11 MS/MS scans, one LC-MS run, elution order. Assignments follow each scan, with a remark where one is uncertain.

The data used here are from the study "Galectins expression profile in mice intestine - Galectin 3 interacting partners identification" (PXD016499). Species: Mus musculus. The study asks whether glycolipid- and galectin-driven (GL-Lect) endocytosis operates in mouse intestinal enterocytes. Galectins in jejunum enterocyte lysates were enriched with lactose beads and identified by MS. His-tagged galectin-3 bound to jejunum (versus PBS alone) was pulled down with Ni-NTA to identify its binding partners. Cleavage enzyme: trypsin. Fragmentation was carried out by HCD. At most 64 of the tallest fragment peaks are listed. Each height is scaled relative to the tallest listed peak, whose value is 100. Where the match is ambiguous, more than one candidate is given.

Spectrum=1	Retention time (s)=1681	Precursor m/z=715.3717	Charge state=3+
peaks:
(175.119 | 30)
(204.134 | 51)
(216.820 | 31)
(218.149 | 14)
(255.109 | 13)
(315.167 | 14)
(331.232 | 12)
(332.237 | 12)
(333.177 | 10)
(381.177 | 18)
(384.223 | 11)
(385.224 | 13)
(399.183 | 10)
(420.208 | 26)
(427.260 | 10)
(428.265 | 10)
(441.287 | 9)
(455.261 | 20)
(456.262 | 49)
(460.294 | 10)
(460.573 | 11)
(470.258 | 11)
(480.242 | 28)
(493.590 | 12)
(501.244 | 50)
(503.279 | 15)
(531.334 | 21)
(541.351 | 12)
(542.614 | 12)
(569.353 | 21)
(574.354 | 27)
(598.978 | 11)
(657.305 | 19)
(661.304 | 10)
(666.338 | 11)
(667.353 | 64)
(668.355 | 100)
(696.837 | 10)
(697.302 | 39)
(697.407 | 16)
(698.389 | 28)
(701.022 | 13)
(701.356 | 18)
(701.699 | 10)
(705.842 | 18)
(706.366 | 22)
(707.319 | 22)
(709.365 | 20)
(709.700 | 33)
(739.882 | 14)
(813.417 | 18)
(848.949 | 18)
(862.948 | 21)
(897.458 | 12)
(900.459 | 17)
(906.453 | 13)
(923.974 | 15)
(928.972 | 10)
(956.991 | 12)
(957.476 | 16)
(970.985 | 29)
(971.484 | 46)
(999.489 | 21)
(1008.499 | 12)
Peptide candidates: unidentified

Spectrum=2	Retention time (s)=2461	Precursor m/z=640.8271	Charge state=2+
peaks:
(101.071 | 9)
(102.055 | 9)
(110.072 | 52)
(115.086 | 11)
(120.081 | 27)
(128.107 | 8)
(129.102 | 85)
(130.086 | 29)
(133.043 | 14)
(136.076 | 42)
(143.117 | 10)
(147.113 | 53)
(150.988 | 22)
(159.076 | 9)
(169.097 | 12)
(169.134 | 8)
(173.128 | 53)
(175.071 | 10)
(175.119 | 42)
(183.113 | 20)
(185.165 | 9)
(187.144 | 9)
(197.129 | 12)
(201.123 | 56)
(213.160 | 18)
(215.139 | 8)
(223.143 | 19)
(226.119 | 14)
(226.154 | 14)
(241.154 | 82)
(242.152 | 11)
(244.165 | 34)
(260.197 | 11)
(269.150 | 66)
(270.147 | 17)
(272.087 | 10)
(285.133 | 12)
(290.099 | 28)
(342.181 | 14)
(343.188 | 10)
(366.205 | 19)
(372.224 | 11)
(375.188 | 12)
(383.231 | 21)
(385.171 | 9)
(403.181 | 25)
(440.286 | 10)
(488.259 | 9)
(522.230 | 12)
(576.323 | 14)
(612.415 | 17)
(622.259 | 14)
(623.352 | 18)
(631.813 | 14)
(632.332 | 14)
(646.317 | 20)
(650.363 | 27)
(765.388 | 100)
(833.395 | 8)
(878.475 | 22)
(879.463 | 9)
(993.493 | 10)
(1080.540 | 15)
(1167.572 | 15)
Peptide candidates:
  ISSDLDGH[Oxidation]PVPK (likely, 70%)
  other (long shot, 30%)
Peak assignments: 110.072: Imm-H, 129.102: y1-H2O, 130.086: y1-NH3, 147.113: y1, 169.134: internal-PV-CO, 173.128: a2, 175.071: internal-SS, 183.113: b2-H2O, 197.129: internal-PV, 201.123: b2, 226.154: y2-H2O, 244.165: y2, 270.147: b3-H2O, 272.087: internal-SSD-H2O, 290.099: internal-SSD, 375.188: a4, 385.171: b4-H2O, 403.181: b4, 440.286: y4, 650.363: y6, 765.388: y7, 878.475: y8, 993.493: y9, 1080.540: y10, 1167.572: y11

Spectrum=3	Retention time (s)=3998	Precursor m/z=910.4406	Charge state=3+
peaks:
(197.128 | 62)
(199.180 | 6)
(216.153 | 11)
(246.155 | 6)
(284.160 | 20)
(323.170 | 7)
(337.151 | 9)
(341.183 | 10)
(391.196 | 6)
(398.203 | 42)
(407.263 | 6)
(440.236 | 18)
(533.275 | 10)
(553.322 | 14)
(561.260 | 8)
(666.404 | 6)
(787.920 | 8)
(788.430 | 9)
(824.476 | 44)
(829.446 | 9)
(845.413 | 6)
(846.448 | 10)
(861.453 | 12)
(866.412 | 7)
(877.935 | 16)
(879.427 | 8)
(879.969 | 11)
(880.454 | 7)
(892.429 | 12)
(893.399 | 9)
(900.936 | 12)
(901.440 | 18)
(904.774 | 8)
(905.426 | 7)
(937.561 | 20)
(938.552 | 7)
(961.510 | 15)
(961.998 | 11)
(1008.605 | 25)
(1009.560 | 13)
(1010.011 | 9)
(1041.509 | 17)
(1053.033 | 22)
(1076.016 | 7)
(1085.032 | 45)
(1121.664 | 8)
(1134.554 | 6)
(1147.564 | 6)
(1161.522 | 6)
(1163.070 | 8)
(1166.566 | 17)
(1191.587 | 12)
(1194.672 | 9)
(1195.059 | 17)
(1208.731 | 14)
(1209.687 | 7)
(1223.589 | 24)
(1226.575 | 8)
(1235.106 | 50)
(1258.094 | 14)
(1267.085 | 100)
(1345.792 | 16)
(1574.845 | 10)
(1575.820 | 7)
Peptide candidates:
  [Delta:H(2)C(2)]-AVSGGYSC[Carbamidomethyl]VTM[Oxidation]GGDHSLAIGTIIGHAR (very likely, 90%)
Precursor error: -2.3 ppm | Explained intensity: 74% | Cleavages seen: 19 of 26
Peak assignments: 197.128: b2, 246.155: y2, 284.160: b3, 323.170: b4-H2O, 341.183: b4, 398.203: b5, 440.236: y4, 533.275: a6, 553.322: y5, 561.260: b6, 666.404: y6, 787.920: y16(2+), 824.476: y8, 829.446: y17-CH4SO(2+), 861.453: y17(2+), 904.774: precursor-NH3(3+), 937.561: y9, 961.510: y19(2+), 1008.605: y10, 1041.509: y20(2+), 1053.033: y21-CH4SO(2+), 1076.016: y21-H2O(2+), 1085.032: y21(2+), 1121.664: y11, 1163.070: y23-CH4SO(2+), 1166.566: y22(2+), 1191.587: y24-CH4SO(2+), 1195.059: y23(2+), 1208.731: y12, 1223.589: y24(2+), 1235.106: y25-CH4SO(2+), 1258.094: y25-H2O(2+), 1267.085: y25(2+), 1345.792: y13, 1574.845: y16

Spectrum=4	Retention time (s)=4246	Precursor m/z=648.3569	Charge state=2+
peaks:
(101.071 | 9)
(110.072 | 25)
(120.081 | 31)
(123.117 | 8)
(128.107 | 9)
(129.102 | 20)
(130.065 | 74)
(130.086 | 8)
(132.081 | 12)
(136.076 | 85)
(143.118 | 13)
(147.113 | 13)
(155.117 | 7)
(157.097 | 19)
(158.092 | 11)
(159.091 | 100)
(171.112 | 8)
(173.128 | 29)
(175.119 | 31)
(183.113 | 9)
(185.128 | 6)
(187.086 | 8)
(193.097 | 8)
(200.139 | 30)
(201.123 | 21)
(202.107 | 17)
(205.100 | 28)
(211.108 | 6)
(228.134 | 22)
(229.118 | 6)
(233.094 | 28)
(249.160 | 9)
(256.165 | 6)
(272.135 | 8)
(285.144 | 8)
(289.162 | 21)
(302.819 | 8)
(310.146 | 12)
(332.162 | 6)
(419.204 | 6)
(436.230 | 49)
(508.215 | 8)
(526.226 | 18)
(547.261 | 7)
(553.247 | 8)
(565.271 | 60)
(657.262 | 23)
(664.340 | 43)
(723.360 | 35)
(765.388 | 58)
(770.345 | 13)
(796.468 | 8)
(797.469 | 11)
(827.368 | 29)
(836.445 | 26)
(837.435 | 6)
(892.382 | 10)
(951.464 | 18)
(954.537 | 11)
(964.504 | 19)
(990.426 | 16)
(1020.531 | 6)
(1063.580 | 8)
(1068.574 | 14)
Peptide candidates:
  NLNGTLH[Oxidation]ELLR (long shot, 35%)
  other (likely, 65%)
Peak assignments: 110.072: Imm-H, 158.092: y1-NH3, 175.119: y1, 200.139: a2, 211.108: b2-NH3, 228.134: b2, 796.468: y6, 954.537: y8, 1068.574: y9

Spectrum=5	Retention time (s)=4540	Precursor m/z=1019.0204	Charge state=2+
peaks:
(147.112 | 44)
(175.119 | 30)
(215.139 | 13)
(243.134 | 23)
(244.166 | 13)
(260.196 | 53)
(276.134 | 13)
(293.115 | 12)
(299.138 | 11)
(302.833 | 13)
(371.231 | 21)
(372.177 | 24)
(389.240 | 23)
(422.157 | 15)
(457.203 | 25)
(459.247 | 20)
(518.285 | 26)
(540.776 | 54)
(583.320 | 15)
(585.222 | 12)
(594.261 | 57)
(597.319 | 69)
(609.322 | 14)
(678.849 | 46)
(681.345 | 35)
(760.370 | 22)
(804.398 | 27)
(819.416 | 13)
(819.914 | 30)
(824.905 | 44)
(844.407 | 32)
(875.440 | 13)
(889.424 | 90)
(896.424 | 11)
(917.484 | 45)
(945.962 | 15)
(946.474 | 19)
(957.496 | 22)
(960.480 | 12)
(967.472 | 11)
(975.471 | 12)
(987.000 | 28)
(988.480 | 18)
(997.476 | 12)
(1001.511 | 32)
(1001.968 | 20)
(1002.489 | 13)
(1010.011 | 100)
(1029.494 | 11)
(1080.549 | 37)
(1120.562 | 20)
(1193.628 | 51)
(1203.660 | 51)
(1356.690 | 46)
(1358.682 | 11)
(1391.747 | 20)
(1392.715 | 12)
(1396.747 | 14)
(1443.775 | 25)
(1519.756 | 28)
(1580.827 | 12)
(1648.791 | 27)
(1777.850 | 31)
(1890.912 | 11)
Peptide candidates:
  [Acetyl]-REEHPLLYLYYEELK (likely, 75%)
  other (long shot, 25%)
Peak assignments: 147.112: y1, 215.139: internal-EL-CO, 243.134: internal-EL, 260.196: y2, 293.115: internal-YE, 371.231: y3-H2O, 372.177: internal-EEL, 389.240: y3, 422.157: internal-YEE, 457.203: b3, 459.247: b7(2+), 518.285: y4, 540.776: b8(2+), 585.222: internal-YYEE, 594.261: b4, 597.319: b9(2+), 678.849: b10(2+), 681.345: y5, 804.398: b6, 824.905: b12(2+), 844.407: y6, 889.424: b13(2+), 917.484: b7, 945.962: b14(2+), 957.496: y7, 1010.011: precursor-H2O(2+), 1080.549: b8, 1120.562: y8, 1193.628: b9, 1356.690: b10, 1443.775: y11, 1519.756: b11, 1580.827: y12, 1648.791: b12, 1777.850: b13, 1890.912: b14

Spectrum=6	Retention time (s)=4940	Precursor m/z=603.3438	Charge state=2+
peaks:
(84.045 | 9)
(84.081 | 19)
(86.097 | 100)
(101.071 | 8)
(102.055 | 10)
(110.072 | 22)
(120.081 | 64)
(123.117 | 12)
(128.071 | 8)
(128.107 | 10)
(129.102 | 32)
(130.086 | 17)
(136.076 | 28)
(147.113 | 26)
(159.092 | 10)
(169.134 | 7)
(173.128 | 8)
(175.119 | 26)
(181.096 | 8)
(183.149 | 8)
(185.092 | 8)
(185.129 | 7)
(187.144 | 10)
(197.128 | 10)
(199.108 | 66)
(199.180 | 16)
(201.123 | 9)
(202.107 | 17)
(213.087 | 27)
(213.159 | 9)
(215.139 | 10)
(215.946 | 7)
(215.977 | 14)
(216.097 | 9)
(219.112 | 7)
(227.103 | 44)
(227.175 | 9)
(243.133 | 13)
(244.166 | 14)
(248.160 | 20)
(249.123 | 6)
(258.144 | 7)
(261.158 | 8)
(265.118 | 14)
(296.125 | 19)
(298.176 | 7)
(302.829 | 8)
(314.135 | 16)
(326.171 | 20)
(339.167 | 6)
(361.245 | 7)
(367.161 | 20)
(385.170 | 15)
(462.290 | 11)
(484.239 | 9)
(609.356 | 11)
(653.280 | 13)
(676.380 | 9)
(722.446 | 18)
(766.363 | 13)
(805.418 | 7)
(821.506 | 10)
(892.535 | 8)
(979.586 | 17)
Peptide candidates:
  [Delta:H(2)C(2)]-EASAVLFTITK (very likely, 90%)
Precursor error: +2.2 ppm | Explained intensity: 61% | Cleavages seen: 9 of 10
Peak assignments: 84.045: Imm-E-H2O, 84.081: Imm-K-NH3, 86.097: Imm-L/I, 102.055: Imm-E, 120.081: Imm-F, 128.071: a1, 129.102: y1-H2O, 130.086: y1-NH3, 147.113: y1, 187.144: internal-TI-CO, 197.128: internal-TI-H2O, 199.108: a2, 213.159: internal-VL, 215.139: internal-TI, 227.103: b2, 248.160: y2, 249.123: internal-FT, 258.144: internal-SAV, 261.158: internal-LF, 296.125: b3-H2O, 314.135: b3, 361.245: y3, 367.161: b4-H2O, 385.170: b4, 462.290: y4, 484.239: b5, 609.356: y5, 722.446: y6, 821.506: y7, 892.535: y8, 979.586: y9

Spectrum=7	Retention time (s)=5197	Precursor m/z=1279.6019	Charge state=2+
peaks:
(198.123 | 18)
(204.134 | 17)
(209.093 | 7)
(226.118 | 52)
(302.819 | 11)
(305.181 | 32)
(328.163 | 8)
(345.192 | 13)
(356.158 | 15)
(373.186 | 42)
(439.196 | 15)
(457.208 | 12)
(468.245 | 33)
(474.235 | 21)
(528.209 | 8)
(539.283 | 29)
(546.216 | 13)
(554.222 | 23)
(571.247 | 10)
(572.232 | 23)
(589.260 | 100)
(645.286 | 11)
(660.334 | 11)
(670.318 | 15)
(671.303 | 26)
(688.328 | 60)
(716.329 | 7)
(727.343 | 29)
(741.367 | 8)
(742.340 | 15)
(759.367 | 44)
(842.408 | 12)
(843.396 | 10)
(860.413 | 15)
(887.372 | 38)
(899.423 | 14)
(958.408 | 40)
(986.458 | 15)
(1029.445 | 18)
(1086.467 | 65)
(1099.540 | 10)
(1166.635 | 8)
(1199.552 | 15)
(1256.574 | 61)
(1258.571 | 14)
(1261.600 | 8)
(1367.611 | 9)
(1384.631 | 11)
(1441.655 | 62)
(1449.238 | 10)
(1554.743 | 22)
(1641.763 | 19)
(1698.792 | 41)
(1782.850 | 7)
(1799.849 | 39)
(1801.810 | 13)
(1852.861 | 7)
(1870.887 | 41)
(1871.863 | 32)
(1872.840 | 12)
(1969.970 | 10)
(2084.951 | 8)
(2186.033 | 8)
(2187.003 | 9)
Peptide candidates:
  [Delta:H(2)C(2)]-QAFTDVATGSLGQGLGAAC[Carbamidomethyl]GMAYTGK (very likely, 85%)
  other (long shot, 15%)
Precursor error: -1.9 ppm | Explained intensity: 85% | Cleavages seen: 23 of 25
Peak assignments: 198.123: a2, 204.134: y2, 209.093: b2-NH3, 226.118: b2, 305.181: y3, 345.192: a3, 356.158: b3-NH3, 373.186: b3, 457.208: b4-NH3, 468.245: y4, 474.235: b4, 539.283: y5, 571.247: b5-H2O, 572.232: b5-NH3, 589.260: b5, 660.334: a6, 670.318: y6, 671.303: b6-NH3, 688.328: b6, 727.343: y7, 742.340: b7-NH3, 759.367: b7, 842.408: b8-H2O, 860.413: b8, 887.372: y8, 899.423: b9-H2O, 958.408: y9, 986.458: b10-H2O, 1029.445: y10, 1086.467: y11, 1099.540: b11-H2O, 1199.552: y12, 1256.574: y13, 1367.611: y14-NH3, 1384.631: y14, 1441.655: y15, 1554.743: y16, 1641.763: y17, 1698.792: y18, 1799.849: y19, 1852.861: y20-H2O, 1870.887: y20, 1871.863: b20-NH3, 2186.033: y23

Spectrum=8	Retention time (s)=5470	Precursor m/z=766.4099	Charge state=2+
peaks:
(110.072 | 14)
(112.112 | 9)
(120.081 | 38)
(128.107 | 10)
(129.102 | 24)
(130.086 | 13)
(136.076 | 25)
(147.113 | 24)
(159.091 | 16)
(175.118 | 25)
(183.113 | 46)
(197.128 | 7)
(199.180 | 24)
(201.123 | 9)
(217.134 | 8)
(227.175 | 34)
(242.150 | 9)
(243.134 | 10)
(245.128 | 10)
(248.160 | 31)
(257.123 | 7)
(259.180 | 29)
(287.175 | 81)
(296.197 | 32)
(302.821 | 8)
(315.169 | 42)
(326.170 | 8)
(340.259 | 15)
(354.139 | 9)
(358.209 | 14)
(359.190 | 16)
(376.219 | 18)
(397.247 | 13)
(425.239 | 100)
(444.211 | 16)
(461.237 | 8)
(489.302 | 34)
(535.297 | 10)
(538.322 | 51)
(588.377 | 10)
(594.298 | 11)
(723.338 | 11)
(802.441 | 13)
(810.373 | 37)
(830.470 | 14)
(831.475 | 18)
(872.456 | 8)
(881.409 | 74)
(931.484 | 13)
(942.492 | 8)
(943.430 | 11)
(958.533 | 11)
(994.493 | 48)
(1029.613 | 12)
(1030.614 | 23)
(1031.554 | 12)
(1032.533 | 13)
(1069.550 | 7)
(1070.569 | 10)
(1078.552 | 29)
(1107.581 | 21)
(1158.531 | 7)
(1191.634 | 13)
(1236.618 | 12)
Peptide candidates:
  [Delta:H(2)C(2)]-VGLELIASENFASR (very likely, 90%)
Precursor error: +0.7 ppm | Explained intensity: 39% | Cleavages seen: 9 of 13
Peak assignments: 120.081: Imm-F, 175.118: y1, 183.113: b2, 296.197: b3, 397.247: a4, 425.239: b4, 538.322: b5, 594.298: y5, 723.338: y6, 810.373: y7, 881.409: y8, 994.493: y9, 1107.581: y10, 1236.618: y11

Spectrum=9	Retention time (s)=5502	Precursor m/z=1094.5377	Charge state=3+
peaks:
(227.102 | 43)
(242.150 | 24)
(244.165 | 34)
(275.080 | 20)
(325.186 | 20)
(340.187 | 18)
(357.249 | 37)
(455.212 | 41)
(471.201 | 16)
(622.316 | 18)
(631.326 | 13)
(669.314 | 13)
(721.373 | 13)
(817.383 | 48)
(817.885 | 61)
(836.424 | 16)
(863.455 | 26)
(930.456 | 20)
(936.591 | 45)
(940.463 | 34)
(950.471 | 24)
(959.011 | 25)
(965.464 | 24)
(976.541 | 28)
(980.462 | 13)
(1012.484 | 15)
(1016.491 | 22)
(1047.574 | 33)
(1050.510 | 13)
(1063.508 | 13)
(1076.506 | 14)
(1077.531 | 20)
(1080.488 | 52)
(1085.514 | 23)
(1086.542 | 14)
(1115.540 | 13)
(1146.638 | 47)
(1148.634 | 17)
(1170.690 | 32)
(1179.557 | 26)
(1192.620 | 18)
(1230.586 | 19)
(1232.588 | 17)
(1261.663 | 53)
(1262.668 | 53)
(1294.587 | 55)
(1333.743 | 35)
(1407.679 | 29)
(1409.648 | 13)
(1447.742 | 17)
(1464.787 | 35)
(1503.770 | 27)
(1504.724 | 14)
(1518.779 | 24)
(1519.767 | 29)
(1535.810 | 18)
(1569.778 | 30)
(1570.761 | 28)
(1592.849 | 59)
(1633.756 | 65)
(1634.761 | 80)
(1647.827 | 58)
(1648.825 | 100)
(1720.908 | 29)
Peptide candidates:
  IQLWGHQIAVDWAEPEIDVDEDVM[Oxidation]QTVK isolated at M+1 (near certain, 99%)
Explained intensity: 54% | Cleavages seen: 16 of 27
Peak assignments: 242.150: b2, 340.187: internal-PEI, 455.212: internal-PEID, 622.316: y5, 631.326: b11(2+), 817.383: y14(2+), 817.885: y14(2+) iso1, 836.424: y7, 863.455: b7, 965.464: y8, 976.541: b8, 1016.491: y9-CH4SO, 1047.574: b9, 1080.488: y9, 1146.638: b10, 1179.557: y10, 1230.586: y11-CH4SO, 1261.663: b11, 1262.668: b11 iso1, 1294.587: y11, 1407.679: y12, 1447.742: b12, 1518.779: b13, 1633.756: y14, 1634.761: y14 iso1, 1647.827: b14, 1648.825: b14 iso1

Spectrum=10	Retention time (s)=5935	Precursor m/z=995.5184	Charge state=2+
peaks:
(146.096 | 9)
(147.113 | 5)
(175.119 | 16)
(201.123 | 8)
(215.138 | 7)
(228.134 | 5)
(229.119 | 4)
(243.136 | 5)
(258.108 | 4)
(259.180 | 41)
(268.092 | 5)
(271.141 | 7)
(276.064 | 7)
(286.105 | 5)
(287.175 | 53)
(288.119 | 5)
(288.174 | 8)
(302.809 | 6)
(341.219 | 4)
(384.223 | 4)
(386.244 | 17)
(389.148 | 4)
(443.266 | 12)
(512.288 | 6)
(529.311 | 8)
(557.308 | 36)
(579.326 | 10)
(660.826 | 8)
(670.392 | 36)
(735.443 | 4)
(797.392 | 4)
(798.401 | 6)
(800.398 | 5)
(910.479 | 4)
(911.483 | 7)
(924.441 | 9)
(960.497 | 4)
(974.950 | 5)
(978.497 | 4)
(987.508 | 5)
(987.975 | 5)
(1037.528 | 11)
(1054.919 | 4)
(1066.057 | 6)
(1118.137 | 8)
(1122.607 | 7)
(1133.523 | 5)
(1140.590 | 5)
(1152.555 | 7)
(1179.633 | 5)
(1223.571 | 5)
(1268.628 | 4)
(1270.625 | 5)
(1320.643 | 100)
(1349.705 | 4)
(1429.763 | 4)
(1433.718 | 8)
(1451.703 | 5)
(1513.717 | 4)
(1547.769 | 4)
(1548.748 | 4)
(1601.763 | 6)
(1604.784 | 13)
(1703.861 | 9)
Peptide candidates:
  [Delta:H(2)C(2)]-LFVGNLPADITEDEFKR (very likely, 90%)
Precursor error: +0.8 ppm | Explained intensity: 67% | Cleavages seen: 10 of 16
Peak assignments: 175.119: y1, 201.123: internal-DI-CO, 215.138: internal-IT, 228.134: internal-NL, 229.119: internal-DI, 259.180: a2, 271.141: internal-VGN, 287.175: b2, 384.223: internal-VGNL, 386.244: b3, 443.266: b4, 529.311: a5, 557.308: b5, 579.326: y4, 660.826: y11(2+), 670.392: b6, 924.441: y7, 1037.528: y8, 1152.555: y9, 1320.643: y11, 1433.718: y12, 1547.769: y13, 1604.784: y14, 1703.861: y15

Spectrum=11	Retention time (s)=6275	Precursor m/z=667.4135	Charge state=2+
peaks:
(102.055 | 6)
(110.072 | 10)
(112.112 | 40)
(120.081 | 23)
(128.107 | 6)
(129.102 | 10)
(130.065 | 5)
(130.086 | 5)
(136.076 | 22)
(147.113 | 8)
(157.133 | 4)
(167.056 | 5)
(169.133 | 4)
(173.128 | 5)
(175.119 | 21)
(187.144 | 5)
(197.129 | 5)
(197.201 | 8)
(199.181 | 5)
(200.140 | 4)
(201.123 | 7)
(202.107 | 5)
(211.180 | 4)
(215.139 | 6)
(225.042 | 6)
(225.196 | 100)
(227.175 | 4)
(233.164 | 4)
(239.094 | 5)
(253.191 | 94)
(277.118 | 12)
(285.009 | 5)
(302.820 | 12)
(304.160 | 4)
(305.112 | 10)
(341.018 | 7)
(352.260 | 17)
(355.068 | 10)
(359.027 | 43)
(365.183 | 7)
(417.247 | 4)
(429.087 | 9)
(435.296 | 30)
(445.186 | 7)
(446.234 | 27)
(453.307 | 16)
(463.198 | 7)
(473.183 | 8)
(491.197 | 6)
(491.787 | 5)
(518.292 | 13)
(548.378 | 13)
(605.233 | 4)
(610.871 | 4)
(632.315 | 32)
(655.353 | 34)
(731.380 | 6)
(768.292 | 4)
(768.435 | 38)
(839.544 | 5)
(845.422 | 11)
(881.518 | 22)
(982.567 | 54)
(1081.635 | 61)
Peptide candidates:
  [Delta:H(2)C(2)]-ILVTLLHTLER (likely, 65%)
  other (long shot, 35%)
Peak assignments: 102.055: Imm-E, 110.072: Imm-H, 112.112: a1, 173.128: internal-VT-CO, 175.119: y1, 187.144: internal-TL-CO, 197.129: internal-TL-H2O, 199.181: internal-LL-CO, 201.123: internal-VT, 215.139: internal-TL, 225.196: a2, 227.175: internal-LL, 253.191: b2, 304.160: y2, 352.260: b3, 417.247: y3, 435.296: b4-H2O, 453.307: b4, 491.787: y8(2+), 518.292: y4, 548.378: b5-H2O, 655.353: y5, 768.435: y6, 881.518: y7, 982.567: y8, 1081.635: y9